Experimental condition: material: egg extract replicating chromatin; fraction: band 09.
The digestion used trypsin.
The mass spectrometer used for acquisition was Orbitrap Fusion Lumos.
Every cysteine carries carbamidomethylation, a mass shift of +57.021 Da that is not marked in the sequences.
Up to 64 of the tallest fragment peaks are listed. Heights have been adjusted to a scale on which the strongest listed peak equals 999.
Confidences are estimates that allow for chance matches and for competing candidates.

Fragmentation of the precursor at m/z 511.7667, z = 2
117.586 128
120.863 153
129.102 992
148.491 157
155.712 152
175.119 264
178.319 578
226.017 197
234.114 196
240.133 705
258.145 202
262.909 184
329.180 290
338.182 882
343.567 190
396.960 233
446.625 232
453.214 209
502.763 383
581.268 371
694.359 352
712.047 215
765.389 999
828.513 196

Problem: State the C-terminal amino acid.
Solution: Arginine (R)

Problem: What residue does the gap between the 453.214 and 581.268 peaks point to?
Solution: The match is glutamine (Q): gap 128.054, residue mass 128.059.

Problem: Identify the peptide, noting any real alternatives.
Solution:
- EKALQDYR (99%)

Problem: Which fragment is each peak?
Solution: 175.119 -> y1, 338.182 -> y2, 453.214 -> y3, 581.268 -> y4, 765.389 -> y6, 258.145 -> b2, 329.180 -> b3, 240.133 -> b2-H2O, 502.763 -> precursor-H2O++

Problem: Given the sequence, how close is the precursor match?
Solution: Calculated m/z: 511.7669; error: -0.4 ppm.

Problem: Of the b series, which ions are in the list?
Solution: b2 and b3.

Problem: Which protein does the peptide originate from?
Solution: 26S proteasome regulatory subunit 10B (psmc6.L, A0A1L8F9T2), residues 20 to 27 (shared; other genes: 3).

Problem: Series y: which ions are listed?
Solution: y1, y2, y3, y4 and y6.